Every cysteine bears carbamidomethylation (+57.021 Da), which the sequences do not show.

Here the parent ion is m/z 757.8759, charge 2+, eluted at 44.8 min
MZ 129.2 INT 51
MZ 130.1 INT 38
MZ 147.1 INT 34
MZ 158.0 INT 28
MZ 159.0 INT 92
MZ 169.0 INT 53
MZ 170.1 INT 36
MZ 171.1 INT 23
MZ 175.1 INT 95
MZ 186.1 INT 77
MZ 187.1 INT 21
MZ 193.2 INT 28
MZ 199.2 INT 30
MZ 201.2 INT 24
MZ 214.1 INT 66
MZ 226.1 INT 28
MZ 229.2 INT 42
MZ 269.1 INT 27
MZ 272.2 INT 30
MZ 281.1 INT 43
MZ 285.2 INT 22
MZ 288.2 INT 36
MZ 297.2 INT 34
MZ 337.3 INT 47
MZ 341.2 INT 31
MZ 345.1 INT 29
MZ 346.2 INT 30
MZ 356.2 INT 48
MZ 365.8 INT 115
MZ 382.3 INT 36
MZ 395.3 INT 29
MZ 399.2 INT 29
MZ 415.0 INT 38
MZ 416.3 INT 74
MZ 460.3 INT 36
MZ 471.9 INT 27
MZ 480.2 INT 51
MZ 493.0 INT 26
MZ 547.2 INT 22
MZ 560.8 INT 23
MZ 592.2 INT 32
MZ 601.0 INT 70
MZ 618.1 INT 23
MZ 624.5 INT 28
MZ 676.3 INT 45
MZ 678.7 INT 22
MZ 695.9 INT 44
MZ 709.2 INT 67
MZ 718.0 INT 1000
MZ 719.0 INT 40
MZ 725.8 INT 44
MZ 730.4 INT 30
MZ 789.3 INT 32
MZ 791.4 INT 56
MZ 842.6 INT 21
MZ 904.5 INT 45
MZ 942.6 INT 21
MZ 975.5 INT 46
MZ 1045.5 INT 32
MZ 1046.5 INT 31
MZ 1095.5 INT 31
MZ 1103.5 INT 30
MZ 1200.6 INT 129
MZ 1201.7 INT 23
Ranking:
  GQEPGAALDTDTALR - 99%
Precursor mass error: -0.0 ppm
Matched intensity: 21%
Cleavages seen: 10 of 14
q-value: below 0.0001
Source protein: pyridoxal kinase (MSMEG_0464, A0QPP0)
Position in protein: 113-127
Observed mass: 1513.737 Da
Assigned peaks:
m/z 169.0: b2-NH3
m/z 175.1: y1
m/z 186.1: b2
m/z 288.2: y2
m/z 297.2: b3-H2O
m/z 341.2: y3-H2O
m/z 395.3: b4-NH3
m/z 460.3: y4
m/z 676.3: y6
m/z 791.4: y7
m/z 904.5: y8
m/z 975.5: y9
m/z 1103.5: y11
m/z 1200.6: y12
m/z 1201.7: y12 M+1

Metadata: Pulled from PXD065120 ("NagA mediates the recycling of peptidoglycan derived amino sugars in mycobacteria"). Source species: Mycolicibacterium smegmatis. Conditions of this sample: material: whole cells; medium: Middlebrook 7H9; time: mid-exponential phase (OD600 0.8); genotype: nagA deletion mutant. Digested with trypsin. Spectra from Orbitrap Fusion. Fragment tolerance: 0.5 m/z.